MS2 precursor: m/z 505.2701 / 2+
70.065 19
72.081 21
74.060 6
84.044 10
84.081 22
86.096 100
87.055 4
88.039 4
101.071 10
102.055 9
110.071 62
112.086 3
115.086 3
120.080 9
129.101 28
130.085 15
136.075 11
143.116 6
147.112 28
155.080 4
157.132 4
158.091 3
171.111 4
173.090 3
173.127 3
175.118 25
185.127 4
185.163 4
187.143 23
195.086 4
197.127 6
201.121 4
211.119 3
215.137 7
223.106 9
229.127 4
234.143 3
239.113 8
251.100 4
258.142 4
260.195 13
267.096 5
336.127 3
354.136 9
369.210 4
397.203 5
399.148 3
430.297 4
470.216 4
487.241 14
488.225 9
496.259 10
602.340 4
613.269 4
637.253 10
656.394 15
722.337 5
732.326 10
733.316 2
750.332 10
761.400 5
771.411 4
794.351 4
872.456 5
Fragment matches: y1+ (147.11); y2+ (260.20); y4+ (430.30); y6+ (656.39); y7+ (771.41); y8+ (872.46); b2+ (239.11); b3+ (354.14); b6+ (637.25); b7+ (750.33); y1-H2O+ (129.10); y1-NH3+ (130.09); b3-H2O+ (336.13); b7-H2O+ (732.33); a2+ (211.12); a7+ (722.34); precursor-H2O++ (496.26); internal GI-CO (143.12); internal GI (171.11); internal PEGI (397.20); internal DPEG (399.15); Imm-P (70.07); Imm-T (74.06); Imm-E-H2O (84.04); Imm-K-NH3 (84.08); Imm-L/I (86.10); Imm-D (88.04); Imm-E (102.06); Imm-H (110.07)
Top candidate: HTDPEGIIK
Assignment confidence: 99%
Calculated monoisotopic mass: 1008.5240 Da
Mass error: +1.6 ppm
Intensity explained: 65%
Bond coverage: 7 of 8
Protein match: Biotin--protein ligase (Hlcs, Q920N2)
Position in protein: 402-410
Species: Mus musculus
Observed mass: 1008.526 Da
Order not shown by the fragments: P4-E5

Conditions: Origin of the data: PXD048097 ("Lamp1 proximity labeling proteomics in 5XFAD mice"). Sample origin: Mus musculus. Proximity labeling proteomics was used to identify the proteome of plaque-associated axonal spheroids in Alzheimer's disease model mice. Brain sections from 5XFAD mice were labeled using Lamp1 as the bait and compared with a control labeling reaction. Experimental condition: treatment: proximity labeling with Lamp1 bait. Digestion was done with trypsin. Instrument: Q Exactive, HCD.